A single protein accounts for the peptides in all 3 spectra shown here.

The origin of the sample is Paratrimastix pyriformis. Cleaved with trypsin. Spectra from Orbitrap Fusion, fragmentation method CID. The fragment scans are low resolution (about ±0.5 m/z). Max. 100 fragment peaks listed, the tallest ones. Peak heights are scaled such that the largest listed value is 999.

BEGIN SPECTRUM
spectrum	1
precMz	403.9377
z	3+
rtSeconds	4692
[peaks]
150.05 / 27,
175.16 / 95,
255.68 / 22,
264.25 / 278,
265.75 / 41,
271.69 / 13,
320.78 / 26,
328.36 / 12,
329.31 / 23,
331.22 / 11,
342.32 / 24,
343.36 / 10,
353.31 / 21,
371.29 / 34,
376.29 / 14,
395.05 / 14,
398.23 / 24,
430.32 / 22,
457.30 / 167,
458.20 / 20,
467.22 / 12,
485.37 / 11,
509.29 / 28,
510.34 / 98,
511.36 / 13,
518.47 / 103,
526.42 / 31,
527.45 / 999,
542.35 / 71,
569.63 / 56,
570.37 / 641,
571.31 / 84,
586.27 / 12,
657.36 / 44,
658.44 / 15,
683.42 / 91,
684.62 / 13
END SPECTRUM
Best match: (tmt)-LNIIPVRR - 99%
Identified fragments:
175.16 y1+
264.25 y4++
320.78 y5++
342.32 b4++
430.32 y3+
457.30 b2+
458.20 b2+ isotope
510.34 y4-NH3+
511.36 y4-NH3+ isotope
518.47 b7++
527.45 y4+
542.35 a3+
570.37 b3+
571.31 b3+ isotope
683.42 b4+

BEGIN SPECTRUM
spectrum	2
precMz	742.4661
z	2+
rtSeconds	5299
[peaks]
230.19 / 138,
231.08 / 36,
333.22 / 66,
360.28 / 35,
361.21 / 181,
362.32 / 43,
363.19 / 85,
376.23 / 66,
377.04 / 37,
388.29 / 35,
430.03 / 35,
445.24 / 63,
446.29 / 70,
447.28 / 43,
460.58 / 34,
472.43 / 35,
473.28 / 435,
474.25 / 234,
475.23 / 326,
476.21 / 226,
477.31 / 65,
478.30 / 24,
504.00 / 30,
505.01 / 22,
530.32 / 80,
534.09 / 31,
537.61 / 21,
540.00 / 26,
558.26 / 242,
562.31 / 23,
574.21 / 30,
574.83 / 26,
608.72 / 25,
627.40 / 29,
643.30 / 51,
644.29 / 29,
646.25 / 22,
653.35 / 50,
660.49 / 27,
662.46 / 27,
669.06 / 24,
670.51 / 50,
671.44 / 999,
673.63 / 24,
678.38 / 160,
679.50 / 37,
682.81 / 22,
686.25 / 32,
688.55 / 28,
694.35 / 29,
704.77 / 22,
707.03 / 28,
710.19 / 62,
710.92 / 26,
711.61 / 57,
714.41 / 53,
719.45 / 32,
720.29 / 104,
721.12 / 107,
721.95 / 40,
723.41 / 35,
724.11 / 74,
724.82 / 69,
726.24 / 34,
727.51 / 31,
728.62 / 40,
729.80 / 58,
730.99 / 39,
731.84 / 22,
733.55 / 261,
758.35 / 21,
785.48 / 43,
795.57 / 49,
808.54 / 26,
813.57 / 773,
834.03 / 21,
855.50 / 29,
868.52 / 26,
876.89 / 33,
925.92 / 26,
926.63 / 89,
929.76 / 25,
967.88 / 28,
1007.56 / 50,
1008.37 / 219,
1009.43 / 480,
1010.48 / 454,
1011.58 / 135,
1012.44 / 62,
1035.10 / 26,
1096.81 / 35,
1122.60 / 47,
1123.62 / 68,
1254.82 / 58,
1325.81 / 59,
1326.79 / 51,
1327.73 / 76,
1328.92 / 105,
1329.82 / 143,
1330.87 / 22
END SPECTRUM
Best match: (tmt)-GTGLIAAPTPK(tmt) - 99%
Identified fragments:
360.28 a2+
376.23 y1+
388.29 b2+
445.24 b3+
473.28 y2+
530.32 a4+
558.26 b4+
671.44 y4+ or b5+
733.55 prec-H2O++
785.48 a7+
813.57 y6+
926.63 y7+

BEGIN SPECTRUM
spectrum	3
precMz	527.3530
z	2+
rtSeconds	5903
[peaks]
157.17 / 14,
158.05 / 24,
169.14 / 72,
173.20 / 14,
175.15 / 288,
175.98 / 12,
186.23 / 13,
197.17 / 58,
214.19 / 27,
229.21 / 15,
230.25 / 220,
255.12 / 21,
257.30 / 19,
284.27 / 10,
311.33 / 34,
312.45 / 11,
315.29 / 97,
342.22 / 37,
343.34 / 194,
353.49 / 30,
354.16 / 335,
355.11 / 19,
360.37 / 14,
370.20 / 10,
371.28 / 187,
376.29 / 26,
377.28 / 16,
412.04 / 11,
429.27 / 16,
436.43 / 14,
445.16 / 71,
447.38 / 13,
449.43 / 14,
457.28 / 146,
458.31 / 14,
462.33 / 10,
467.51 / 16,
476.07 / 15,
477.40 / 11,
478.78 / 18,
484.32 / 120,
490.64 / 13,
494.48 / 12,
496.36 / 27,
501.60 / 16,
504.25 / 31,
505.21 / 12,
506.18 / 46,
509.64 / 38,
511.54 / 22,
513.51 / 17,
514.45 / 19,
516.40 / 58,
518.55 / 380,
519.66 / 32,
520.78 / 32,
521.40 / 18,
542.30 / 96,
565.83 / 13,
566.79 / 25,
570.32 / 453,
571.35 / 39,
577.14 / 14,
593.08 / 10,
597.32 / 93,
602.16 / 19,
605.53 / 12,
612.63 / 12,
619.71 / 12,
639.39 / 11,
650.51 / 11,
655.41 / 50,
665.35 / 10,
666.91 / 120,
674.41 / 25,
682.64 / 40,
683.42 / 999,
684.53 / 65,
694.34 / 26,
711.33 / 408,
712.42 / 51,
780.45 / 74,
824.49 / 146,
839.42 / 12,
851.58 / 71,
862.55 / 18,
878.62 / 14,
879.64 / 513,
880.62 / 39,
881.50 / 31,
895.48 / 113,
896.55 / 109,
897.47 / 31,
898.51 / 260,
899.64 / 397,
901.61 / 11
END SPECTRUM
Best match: (tmt)-LNIIPVR - 99%
Identified fragments:
158.05 y1-NH3+
175.15 y1+
315.29 a1+
343.34 b1+
354.16 y3-NH3+
355.11 y3-NH3+ isotope
371.28 y3+
457.28 b2+
458.31 b2+ isotope
484.32 y4+
518.55 prec-H2O++
542.30 a3+
570.32 b3+
571.35 b3+ isotope
597.32 y5+
655.41 a4+
683.42 b4+
684.53 b4+ isotope
694.34 y6-NH3+
711.33 y6+
712.42 y6+ isotope
780.45 b5+
851.58 a6+
879.64 b6+
880.62 b6+ isotope

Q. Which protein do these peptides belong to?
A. Small ribosomal subunit protein uS5 (PAPYR_3438, A0ABQ9YN29).

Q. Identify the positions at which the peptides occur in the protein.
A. LNIIPVR (151-157), LNIIPVRR (151-158), GTGLIAAPTPK (192-202).

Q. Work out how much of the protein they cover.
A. 7% coverage, from 19 of 270 residues.